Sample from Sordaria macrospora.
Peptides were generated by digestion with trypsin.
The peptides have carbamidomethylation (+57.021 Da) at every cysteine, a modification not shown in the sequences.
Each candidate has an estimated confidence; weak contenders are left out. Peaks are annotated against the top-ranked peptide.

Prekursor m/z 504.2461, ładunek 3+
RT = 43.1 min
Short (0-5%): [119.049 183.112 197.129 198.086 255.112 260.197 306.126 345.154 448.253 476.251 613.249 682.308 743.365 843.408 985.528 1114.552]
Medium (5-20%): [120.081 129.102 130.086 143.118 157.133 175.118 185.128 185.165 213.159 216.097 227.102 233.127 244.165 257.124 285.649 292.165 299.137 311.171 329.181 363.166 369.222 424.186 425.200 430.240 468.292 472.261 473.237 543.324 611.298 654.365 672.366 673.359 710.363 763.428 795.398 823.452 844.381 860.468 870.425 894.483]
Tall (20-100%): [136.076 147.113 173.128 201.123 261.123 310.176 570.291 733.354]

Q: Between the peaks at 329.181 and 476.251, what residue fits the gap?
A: Gap of 147.070 observed, consistent with residue mass 147.068 for phenylalanine (F).

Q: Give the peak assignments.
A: [(120.081, "imm(F)"), (129.102, "y1-H2O"), (130.086, "y1-NH3"), (136.076, "imm(Y)"), (147.113, "y1"), (173.128, "a2"), (183.112, "b2-H2O"), (198.086, "SQ-H2O internal"), (201.123, "b2"), (216.097, "SQ internal"), (233.127, "YP-CO internal"), (261.123, "YP internal"), (285.649, "y4 2+"), (292.165, "y2-H2O"), (310.176, "y2"), (311.171, "b3-H2O"), (329.181, "b3"), (345.154, "SQF-H2O internal"), (363.166, "SQF internal"), (424.186, "YPY internal"), (448.253, "a4"), (473.237, "y3"), (476.251, "b4"), (570.291, "y4"), (733.354, "y5"), (844.381, "y6-NH3")]

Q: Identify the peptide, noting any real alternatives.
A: LSQFSSQYPYYK (confidence 0.99)